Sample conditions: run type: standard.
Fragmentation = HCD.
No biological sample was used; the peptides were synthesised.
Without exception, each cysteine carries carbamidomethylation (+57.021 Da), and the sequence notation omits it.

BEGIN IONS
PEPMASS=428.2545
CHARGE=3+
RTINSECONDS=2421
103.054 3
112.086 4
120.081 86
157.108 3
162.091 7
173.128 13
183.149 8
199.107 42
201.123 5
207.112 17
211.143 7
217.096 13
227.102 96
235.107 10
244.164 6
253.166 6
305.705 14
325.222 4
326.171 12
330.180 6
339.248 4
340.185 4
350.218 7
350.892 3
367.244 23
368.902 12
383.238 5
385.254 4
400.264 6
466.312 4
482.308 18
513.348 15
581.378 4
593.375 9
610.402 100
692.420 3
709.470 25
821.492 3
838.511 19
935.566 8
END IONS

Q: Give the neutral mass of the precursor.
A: 1281.742 Da, from (m/z − 1.00728) × 3.

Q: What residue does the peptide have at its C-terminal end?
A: The residue is lysine (K).

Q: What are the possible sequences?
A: FSLPEVPLRPK
Confidence: 0.99

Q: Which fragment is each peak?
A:
  112.086 immonium R-NH3
  120.081 immonium F
  173.128 int(SL-CO)
  183.149 int(LP-CO)
  199.107 int(PE-CO)
  201.123 int(SL)
  207.112 a2
  211.143 int(LP)
  217.096 b2-H2O
  227.102 int(PE)
  235.107 b2
  244.164 y2
  305.705 y5++
  326.171 int(PEV)
  330.180 b3-H2O
  340.185 int(LPE)
  367.244 int(PLR)
  383.238 y3-NH3
  400.264 y3
  466.312 int(VPLR)
  513.348 y4
  593.375 y5-NH3
  610.402 y5
  709.470 y6
  821.492 y7-NH3
  838.511 y7
  935.566 y8

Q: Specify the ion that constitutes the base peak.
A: m/z 610.402 is due to y5, that is, the last 5 residues (PLRPK), charge 1+.

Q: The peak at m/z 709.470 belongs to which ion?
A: The peak at m/z 709.470 is y6: the last 6 residues (VPLRPK), charge 1+.